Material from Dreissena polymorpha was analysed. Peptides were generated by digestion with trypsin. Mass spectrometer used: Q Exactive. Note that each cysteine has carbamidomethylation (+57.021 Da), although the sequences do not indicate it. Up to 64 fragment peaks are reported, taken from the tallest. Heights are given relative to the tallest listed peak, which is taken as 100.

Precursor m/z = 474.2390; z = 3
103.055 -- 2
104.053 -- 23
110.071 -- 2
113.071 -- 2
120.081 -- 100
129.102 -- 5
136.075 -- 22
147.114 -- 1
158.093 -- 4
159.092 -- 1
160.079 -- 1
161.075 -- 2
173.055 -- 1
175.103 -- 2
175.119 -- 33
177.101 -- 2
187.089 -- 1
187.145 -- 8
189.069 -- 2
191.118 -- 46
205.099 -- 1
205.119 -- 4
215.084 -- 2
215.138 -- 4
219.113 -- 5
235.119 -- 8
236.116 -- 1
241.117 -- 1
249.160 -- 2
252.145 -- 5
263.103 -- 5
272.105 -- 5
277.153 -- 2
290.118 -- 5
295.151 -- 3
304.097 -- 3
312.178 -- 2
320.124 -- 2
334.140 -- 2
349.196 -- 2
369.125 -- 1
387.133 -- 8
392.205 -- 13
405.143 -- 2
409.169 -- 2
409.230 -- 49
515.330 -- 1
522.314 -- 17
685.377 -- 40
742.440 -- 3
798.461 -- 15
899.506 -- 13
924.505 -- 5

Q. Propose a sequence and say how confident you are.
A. AFDGMTLYLPHR
Chance of being right: 99%

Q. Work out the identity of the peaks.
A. {"120.08": "F immonium", "409.23": "y3", "191.12": "a2", "685.38": "y5", "175.12": "y1", "104.05": "M immonium", "136.08": "Y immonium", "522.31": "y4", "798.46": "y6", "392.21": "y3-NH3", "899.51": "y7", "187.15": "int TL-CO", "235.12": "int PH", "272.11": "int GMT-H2O", "219.11": "b2", "290.12": "int GMT", "263.10": "int FD", "215.14": "int TL", "158.09": "y1-NH3", "205.12": "y3^2+", "304.10": "int DGM", "295.15": "y2-NH3", "110.07": "H immonium", "189.07": "int GM", "249.16": "int LY-CO", "161.08": "int GM-CO", "320.12": "int FDG", "277.15": "int LY", "405.14": "int DGMT", "312.18": "y2", "334.14": "b3", "173.06": "int DG"}

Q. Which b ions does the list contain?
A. b2 and b3.

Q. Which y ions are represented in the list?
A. y1, y2, y3, y4, y5, y6 and y7.

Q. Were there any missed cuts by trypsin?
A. No site was missed.

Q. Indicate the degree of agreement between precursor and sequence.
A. The theoretical m/z is 474.2396, which gives an error of -1.2 ppm.